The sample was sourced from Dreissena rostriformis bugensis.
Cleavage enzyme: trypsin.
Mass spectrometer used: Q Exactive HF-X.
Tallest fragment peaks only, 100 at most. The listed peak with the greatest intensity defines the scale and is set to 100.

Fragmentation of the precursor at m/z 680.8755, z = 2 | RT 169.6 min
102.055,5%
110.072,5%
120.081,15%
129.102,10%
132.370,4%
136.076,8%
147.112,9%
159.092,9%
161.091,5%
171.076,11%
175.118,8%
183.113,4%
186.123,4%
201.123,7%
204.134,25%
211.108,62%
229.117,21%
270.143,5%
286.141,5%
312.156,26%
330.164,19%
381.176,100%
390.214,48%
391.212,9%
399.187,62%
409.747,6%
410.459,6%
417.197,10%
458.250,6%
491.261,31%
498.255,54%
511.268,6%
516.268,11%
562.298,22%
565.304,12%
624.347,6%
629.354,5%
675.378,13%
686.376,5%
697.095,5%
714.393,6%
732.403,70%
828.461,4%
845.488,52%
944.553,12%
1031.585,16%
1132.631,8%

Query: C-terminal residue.
Lysine (K)

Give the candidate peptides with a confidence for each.
[+42.0106]-SVTSVLGLATWGK - 99%

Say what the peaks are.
{"102.06": "a1", "129.10": "y1-H2O", "147.11": "y1", "159.09": "W immonium", "186.12": "y2-H2O", "201.12": "a2", "204.13": "y2", "211.11": "b2-H2O", "229.12": "b2", "312.16": "b3-H2O", "330.16": "b3", "390.21": "y3", "399.19": "b4-H2O", "417.20": "b4", "491.26": "y4", "498.26": "b5-H2O", "516.27": "b5", "562.30": "y5", "629.35": "b6", "675.38": "y6", "686.38": "b7", "714.39": "y7-H2O", "732.40": "y7", "828.46": "y8-NH3", "845.49": "y8", "944.55": "y9", "1031.59": "y10", "1132.63": "y11"}

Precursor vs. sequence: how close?
Calculation gives m/z 680.8772, hence an error of -2.5 ppm.

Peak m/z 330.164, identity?
The ion at m/z 330.164 is b3, corresponding to the first 3 residues (SVT), charge 1+.